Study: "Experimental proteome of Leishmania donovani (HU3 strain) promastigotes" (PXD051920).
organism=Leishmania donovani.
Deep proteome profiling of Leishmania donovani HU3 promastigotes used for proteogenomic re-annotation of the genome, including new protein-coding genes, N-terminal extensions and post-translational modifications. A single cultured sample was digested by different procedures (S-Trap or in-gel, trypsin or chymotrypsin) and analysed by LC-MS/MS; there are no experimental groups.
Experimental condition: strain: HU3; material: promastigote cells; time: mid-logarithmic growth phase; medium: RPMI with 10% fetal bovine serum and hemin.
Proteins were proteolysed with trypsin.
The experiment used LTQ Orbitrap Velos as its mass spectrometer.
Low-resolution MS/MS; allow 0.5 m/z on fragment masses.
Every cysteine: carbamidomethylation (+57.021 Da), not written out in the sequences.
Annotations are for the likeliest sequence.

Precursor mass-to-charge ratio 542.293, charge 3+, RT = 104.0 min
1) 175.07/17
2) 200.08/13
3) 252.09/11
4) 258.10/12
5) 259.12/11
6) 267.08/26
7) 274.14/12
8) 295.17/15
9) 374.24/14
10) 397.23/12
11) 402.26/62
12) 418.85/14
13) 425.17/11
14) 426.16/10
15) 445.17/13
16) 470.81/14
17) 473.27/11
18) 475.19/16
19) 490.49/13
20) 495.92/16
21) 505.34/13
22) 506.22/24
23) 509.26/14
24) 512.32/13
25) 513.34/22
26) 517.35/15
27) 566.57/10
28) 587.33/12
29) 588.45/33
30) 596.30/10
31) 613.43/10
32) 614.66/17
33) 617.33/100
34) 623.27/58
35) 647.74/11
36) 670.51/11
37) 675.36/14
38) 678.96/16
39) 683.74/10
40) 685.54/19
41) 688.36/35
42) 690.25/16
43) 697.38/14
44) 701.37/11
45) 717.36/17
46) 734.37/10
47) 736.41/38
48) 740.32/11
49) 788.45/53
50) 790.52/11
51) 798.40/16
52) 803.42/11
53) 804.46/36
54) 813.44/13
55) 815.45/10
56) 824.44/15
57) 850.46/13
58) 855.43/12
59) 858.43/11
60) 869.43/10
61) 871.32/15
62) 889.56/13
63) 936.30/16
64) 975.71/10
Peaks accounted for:
ion	m/z
y6	617.33
y4	402.26
b6	623.27
b7	736.41
y7	688.36
b5-H2O	506.22
y1	175.07
b10-H2O 2+	495.92
y9 2+	445.17
b8	850.46
y5-H2O	512.32
Ranked matches:
* AHMLAVINSASQGGLR | 90%
Molecular formula: C68H117N23O21S; Calculated mass: 1623.8515 Da; Cleavages seen: 7 of 15; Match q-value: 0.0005; Observed mass: 1623.857 Da; Order not shown by the fragments: A1-V6, S11-Q12, G13-L15